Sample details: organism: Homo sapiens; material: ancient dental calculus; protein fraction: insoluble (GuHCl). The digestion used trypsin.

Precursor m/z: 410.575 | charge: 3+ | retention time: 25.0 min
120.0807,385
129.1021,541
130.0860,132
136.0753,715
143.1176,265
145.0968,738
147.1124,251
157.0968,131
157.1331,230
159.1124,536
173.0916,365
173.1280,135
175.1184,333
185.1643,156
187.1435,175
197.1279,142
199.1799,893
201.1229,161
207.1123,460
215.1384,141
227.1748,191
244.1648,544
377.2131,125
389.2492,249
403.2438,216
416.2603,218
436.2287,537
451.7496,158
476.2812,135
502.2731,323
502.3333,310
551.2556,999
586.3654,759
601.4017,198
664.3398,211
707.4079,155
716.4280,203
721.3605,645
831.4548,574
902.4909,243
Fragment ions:
147.11 y(1)
389.25 y(3)
502.33 y(4)
601.40 y(5)
716.43 y(6)
831.45 y(7)
902.49 y(8)
451.75 y(8) 2+
502.27 y(9) 2+
227.17 b(2)
129.10 y(1)-H2O
130.09 y(1)-NH3
199.18 a(2)
Leading candidate: LLTADDVLNKK, probability 0.99
Calculated mass: 1228.7027 Da
Share of listed intensity explained: 31%
Bond coverage: 8 of 10
Specificity: one end was not made by the enzyme
Residues the ladder does not order: N9-K10